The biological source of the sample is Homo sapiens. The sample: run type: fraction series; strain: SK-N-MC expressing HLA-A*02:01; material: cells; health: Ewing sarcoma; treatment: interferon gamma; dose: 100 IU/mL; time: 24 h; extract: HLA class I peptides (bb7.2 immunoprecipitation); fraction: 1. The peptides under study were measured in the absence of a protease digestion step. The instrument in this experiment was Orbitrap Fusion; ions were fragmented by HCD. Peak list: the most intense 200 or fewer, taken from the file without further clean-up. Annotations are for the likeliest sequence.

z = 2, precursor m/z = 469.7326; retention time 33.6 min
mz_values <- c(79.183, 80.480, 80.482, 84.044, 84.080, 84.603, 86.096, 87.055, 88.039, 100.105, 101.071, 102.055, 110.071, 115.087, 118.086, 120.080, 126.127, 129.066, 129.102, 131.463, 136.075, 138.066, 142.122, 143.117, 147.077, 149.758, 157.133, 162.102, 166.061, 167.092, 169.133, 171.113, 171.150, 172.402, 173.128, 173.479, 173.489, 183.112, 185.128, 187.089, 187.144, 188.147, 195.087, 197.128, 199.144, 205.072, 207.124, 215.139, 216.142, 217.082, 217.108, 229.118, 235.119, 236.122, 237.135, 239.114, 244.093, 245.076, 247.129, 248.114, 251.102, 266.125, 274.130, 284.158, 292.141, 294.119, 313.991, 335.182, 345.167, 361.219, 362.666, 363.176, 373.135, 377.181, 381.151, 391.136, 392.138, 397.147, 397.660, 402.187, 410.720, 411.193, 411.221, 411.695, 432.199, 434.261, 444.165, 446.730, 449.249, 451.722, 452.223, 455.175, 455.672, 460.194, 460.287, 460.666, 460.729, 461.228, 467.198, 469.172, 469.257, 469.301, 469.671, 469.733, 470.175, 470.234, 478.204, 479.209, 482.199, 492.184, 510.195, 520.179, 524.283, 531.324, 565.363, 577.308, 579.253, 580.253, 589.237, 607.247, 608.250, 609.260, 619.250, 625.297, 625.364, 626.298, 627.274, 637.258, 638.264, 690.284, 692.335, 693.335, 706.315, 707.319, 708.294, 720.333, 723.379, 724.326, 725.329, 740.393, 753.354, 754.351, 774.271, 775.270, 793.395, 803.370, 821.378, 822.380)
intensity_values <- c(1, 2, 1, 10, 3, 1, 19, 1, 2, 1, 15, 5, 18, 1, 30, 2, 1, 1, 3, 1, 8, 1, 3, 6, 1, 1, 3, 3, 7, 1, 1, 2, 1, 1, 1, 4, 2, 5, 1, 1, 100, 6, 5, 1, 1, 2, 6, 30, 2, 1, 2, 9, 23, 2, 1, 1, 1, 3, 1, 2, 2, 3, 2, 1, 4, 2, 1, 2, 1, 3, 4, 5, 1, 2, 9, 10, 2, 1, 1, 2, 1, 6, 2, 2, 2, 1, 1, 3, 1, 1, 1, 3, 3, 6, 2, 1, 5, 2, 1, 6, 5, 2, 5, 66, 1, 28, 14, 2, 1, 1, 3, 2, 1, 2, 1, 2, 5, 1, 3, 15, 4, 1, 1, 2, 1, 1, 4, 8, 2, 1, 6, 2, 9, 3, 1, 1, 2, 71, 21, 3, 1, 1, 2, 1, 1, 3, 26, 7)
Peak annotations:
m/z 84.04: imm. E-H2O
m/z 86.10: imm. L/I
m/z 88.04: imm. D
m/z 101.07: int(GA-CO)
m/z 102.06: imm. E
m/z 110.07: imm. H
m/z 118.09: y1
m/z 129.07: int(GA)
m/z 167.09: int(HG-CO)
m/z 187.14: a2
m/z 188.15: a2 13C
m/z 195.09: int(HG)
m/z 197.13: b2-H2O
m/z 207.12: int(PH-CO)
m/z 215.14: b2
m/z 216.14: b2 13C
m/z 217.08: int(DE-CO)
m/z 229.12: y2-H2O
m/z 235.12: int(PH)
m/z 236.12: int(PH) 13C
m/z 244.09: int(GAD)
m/z 245.08: int(DE)
m/z 247.13: y2
m/z 266.13: int(HGA)
m/z 292.14: int(PHG)
m/z 362.67: y7^2
m/z 363.18: int(PHGA)
m/z 373.14: int(GADE)
m/z 381.15: int(HGAD)
m/z 402.19: b8-H2O^2
m/z 411.19: b8^2
m/z 411.70: b8^2 13C
m/z 449.25: b4
m/z 460.73: precursor-H2O^2
m/z 461.23: precursor-H2O^2 13C
m/z 469.73: precursor^2
m/z 470.23: precursor^2 13C
m/z 478.20: int(PHGAD)
m/z 479.21: int(PHGAD) 13C
m/z 577.31: b6
m/z 607.25: int(PHGADE)
m/z 608.25: int(PHGADE) 13C
m/z 627.27: y6
m/z 692.34: b7
m/z 693.34: b7 13C
m/z 706.32: y7-H2O
m/z 707.32: y7-H2O 13C
m/z 724.33: y7
m/z 725.33: y7 13C
m/z 803.37: b8-H2O
m/z 821.38: b8
m/z 822.38: b8 13C
Suggested sequence: TLPHGADEV, probability 0.98
Formula: C40H63N11O15 | Theoretical neutral mass: 937.4505 Da | Precursor mass error: +0.1 ppm | Precursor neutral mass: 937.451 Da | Order taken from the database: T1-L2, G5-A6